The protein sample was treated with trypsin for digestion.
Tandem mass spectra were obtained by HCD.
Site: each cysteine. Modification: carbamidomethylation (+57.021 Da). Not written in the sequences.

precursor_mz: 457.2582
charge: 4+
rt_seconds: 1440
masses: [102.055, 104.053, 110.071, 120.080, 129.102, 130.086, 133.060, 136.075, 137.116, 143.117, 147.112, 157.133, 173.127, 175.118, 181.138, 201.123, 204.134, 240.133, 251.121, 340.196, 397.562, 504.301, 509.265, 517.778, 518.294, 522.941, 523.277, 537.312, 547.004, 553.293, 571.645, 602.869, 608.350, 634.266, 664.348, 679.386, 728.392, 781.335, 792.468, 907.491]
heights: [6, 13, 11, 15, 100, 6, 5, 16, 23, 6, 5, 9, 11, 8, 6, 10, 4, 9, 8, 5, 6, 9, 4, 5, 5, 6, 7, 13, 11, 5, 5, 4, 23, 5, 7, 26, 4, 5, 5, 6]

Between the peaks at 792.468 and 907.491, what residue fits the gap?
Spacing 115.023 -> aspartate (D), residue mass 115.027.

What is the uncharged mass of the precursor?
The neutral mass is 1825.004 Da, from (m/z − 1.00728) × 4.

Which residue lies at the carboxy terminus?
Lysine, K.

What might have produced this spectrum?
LKEKYEKDIAAYRAK
Match confidence: 99%
Close rivals: n/a

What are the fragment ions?
102.055 = imm E | 129.102 = y1-H2O | 130.086 = y1-NH3 | 136.075 = imm Y | 147.112 = y1 | 201.123 = y2-NH3 | 340.196 = y6 2+ | 509.265 = b8-NH3 2+ | 517.778 = b8 2+ | 518.294 = y9 2+ | 537.312 = y4 | 571.645 = y14 3+ | 608.350 = y5 | 664.348 = y11 2+ | 679.386 = y6 | 728.392 = y12 2+ | 792.468 = y7 | 907.491 = y8

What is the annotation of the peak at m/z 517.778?
The peak at m/z 517.778 is b8 2+: the first 8 residues (LKEKYEKD), charge 2+.

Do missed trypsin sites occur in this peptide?
The enzyme failed to cut after K2, K4, K7 and R13, giving a count of 4.